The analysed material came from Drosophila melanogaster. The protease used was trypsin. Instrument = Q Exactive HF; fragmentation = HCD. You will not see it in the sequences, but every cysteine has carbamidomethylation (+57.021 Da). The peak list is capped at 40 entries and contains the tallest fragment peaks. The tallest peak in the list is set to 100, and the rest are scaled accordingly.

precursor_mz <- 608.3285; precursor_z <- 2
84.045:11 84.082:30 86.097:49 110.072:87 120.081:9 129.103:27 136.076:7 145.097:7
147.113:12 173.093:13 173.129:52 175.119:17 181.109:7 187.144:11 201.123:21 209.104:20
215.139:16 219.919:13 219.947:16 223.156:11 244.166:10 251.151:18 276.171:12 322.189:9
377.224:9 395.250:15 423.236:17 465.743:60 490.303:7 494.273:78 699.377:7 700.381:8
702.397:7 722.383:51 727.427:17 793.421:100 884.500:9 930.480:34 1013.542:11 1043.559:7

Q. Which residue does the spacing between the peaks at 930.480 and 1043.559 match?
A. Gap: 113.079 | Match: leucine or isoleucine (L/I) | Residue mass: 113.084

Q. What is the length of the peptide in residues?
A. Residues: 11.

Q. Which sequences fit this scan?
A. ATLHAIDVGYR (prob. 99%)

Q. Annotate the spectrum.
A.
y1	175.119
y7	793.421
y8	930.480
y8(2+)	465.743
y9	1043.559
b2	173.093
b4	423.236
b5	494.273
b7	722.383
a2	145.097
int HA-28	181.109
int TL-28	187.144
int HA	209.104
int TL	215.139
int LH-28	223.156
int LH	251.151
int LHA	322.189
Imm-L/I	86.097
Imm-H	110.072
Imm-Y	136.076

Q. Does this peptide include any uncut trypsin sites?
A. The peptide contains none.